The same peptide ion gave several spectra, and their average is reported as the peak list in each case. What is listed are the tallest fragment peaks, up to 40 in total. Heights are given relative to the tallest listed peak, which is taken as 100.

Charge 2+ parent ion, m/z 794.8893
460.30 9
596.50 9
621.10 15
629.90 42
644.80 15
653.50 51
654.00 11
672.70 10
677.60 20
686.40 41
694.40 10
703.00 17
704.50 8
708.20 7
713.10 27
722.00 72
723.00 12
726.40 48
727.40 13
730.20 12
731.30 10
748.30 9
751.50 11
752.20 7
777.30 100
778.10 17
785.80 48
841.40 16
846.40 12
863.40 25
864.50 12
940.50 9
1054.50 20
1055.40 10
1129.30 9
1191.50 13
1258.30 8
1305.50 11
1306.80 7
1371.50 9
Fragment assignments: y4 = 460.30 | y10 2+ = 596.50 | b11 2+ = 629.90 | y11 2+ = 653.50 | b12 2+ = 686.40 | y12 2+ = 703.00 | b13 2+ = 722.00 | y6 = 726.40 | y6 isotope = 727.40 | b7 = 748.30 | y13 2+ = 751.50 | prec-H2O 2+ = 785.80 | y7 = 841.40 | b8-NH3 = 846.40 | b8 = 863.40 | b8 isotope = 864.50 | y8 = 940.50 | y9 = 1054.50 | y9 isotope = 1055.40 | y10 = 1191.50 | y11 = 1305.50 | b12 = 1371.50
Possible sequences:
* SPVNHNVDHEEIAK - almost certain
Modified residues: none
Monoisotopic mass: 1587.7641 Da
Intensity explained: 62%
Cleavages seen: 12 of 13
From protein: Ubiquinone biosynthesis O-methyltransferase (ubiG, P17993)
Protein positions: 6-19
Species: Escherichia coli
Stretches of unproven order: H9-E10

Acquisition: Species of origin: Escherichia coli. Fragmentation type: CID. Fragment masses are of low resolution, good to about 0.5 m/z.